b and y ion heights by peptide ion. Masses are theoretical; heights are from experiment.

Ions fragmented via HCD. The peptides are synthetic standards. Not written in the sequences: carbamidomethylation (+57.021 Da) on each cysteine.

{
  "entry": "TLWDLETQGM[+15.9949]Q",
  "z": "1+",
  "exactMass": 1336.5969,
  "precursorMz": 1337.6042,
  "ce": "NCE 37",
  "m_z": [147.076, 215.139, 294.112, 351.133, 401.218, 479.192, 516.245, 580.240, 629.329, 758.372, 859.420],
  "RelativeIntensity": [61, 100, 51, 37, 14, 9, 100, 10, 23, 13, 4],
  "ann": ["y1", "b2", "y2", "y3", "b3", "y4", "b4", "y5", "b5", "b6", "b7"]
}

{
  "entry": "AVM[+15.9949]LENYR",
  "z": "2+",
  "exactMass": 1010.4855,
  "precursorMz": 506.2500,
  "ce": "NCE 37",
  "m_z": [171.113, 175.119, 318.148, 338.182, 421.197, 452.225, 581.268, 694.352, 841.387],
  "RelativeIntensity": [54, 31, 19, 14, 2, 46, 71, 100, 30],
  "ann": ["b2", "y1", "b3", "y2", "y6²⁺", "y3", "y4", "y5", "y6"]
}

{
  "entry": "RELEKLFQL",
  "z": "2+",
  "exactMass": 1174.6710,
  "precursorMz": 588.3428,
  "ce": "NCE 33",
  "m_z": [132.102, 260.160, 286.151, 328.690, 385.232, 399.235, 407.229, 458.766, 520.313, 522.795, 528.278, 648.408, 656.373, 769.457, 777.451, 916.525, 1019.577, 1044.584],
  "RelativeIntensity": [8, 38, 8, 3, 26, 20, 13, 34, 2, 23, 99, 4, 93, 100, 1, 84, 2, 3],
  "ann": ["y1", "y2", "b2", "b5²⁺", "b6²⁺", "b3", "y3", "b7²⁺", "y4", "b8²⁺", "b4", "y5", "b5", "b6", "y6", "b7", "y8", "b8"]
}

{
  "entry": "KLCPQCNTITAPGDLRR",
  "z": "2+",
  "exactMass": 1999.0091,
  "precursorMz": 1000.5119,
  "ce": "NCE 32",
  "m_z": [175.119, 402.217, 444.304, 627.328, 713.405, 751.381, 784.442, 787.359, 799.907, 879.922, 885.490, 901.402, 913.456, 936.464, 1002.450, 1099.622, 1115.534, 1213.665, 1216.581, 1287.618, 1556.720, 1598.807, 1825.905],
  "RelativeIntensity": [75, 18, 100, 5, 11, 2, 5, 2, 43, 43, 7, 4, 6, 19, 4, 3, 10, 3, 6, 18, 42, 8, 15],
  "ann": ["y1", "b3", "y3", "b5", "y6", "y13²⁺", "y7", "b6", "y14²⁺", "y15²⁺", "y8", "b7", "b16²⁺", "y16²⁺", "b8", "y10", "b9", "y11", "b10", "b11", "b14", "y14", "b16"]
}

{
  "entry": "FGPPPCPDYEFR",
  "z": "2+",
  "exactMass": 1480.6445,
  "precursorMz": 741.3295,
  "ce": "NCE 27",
  "m_z": [175.119, 205.097, 302.150, 322.187, 399.203, 451.230, 493.705, 496.255, 542.232, 590.758, 614.293, 639.285, 656.286, 667.795, 729.320, 826.373, 986.404, 1083.456, 1160.472, 1180.509, 1277.562, 1334.583],
  "RelativeIntensity": [1, 2, 4, 5, 4, 1, 1, 1, 8, 39, 4, 100, 2, 6, 1, 8, 1, 21, 1, 29, 1, 1],
  "ann": ["y1", "b2", "b3", "y2", "b4", "y3", "y7²⁺", "b5", "y8²⁺", "y9²⁺", "y4", "y10²⁺", "b6", "y11²⁺", "y5", "y6", "y7", "y8", "b10", "y9", "y10", "y11"]
}

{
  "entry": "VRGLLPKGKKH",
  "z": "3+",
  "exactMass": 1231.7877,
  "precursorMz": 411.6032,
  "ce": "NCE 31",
  "m_z": [156.077, 235.148, 284.172, 313.198, 347.722, 426.282, 469.288, 475.319, 539.366, 597.383, 694.436, 764.514, 821.536],
  "RelativeIntensity": [100, 1, 6, 2, 18, 22, 15, 10, 61, 8, 7, 5, 2],
  "ann": ["y1", "y4²⁺", "y2", "b3", "y6²⁺", "b4", "y4", "b9²⁺", "b5", "y5", "y6", "b7", "b8"]
}

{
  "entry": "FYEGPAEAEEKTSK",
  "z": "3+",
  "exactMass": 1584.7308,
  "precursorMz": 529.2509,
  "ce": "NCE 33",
  "m_z": [147.113, 232.147, 234.145, 311.139, 335.193, 396.709, 440.182, 461.230, 463.287, 496.748, 497.203, 545.275, 573.786, 592.330, 638.307, 719.838, 721.373, 792.410, 921.452, 992.490, 1089.542, 1146.564],
  "RelativeIntensity": [22, 2, 12, 36, 15, 9, 5, 5, 12, 7, 2, 76, 100, 15, 60, 22, 24, 49, 25, 16, 4, 7],
  "ann": ["y1", "y4²⁺", "y2", "b2", "y3", "y7²⁺", "b3", "y8²⁺", "y4", "y9²⁺", "b4", "y10²⁺", "y11²⁺", "y5", "y12²⁺", "y13²⁺", "y6", "y7", "y8", "y9", "y10", "y11"]
}

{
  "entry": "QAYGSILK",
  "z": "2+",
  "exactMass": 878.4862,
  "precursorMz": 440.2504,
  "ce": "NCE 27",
  "m_z": [147.113, 200.103, 260.197, 340.703, 363.166, 373.281, 376.221, 420.188, 460.313, 517.334, 620.304, 680.398, 733.388, 751.435],
  "RelativeIntensity": [39, 10, 29, 42, 2, 9, 1, 1, 18, 100, 1, 68, 2, 14],
  "ann": ["y1", "b2", "y2", "y6²⁺", "b3", "y3", "y7²⁺", "b4", "y4", "y5", "b6", "y6", "b7", "y7"]
}

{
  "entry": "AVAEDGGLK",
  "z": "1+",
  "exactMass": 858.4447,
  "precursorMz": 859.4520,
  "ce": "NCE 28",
  "m_z": [147.113, 260.197, 317.218, 371.193, 374.240, 486.219, 600.262],
  "RelativeIntensity": [16, 11, 35, 32, 97, 54, 100],
  "ann": ["y1", "y2", "y3", "b4", "y4", "b5", "b7"]
}

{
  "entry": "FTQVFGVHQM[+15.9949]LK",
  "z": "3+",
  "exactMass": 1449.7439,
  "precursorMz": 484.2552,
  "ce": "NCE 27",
  "m_z": [147.113, 204.120, 249.123, 260.197, 336.679, 377.182, 386.213, 407.232, 414.723, 476.250, 488.258, 535.291, 537.792, 601.821, 623.319, 652.345, 672.350, 771.418, 828.440, 975.508, 1074.576],
  "RelativeIntensity": [12, 2, 44, 3, 13, 7, 3, 5, 20, 4, 60, 17, 64, 53, 2, 100, 32, 3, 24, 32, 13],
  "ann": ["y1", "y3²⁺", "b2", "y2", "y5²⁺", "b3", "y6²⁺", "y3", "y7²⁺", "b4", "y8²⁺", "y4", "y9²⁺", "y10²⁺", "b5", "y11²⁺", "y5", "y6", "y7", "y8", "y9"]
}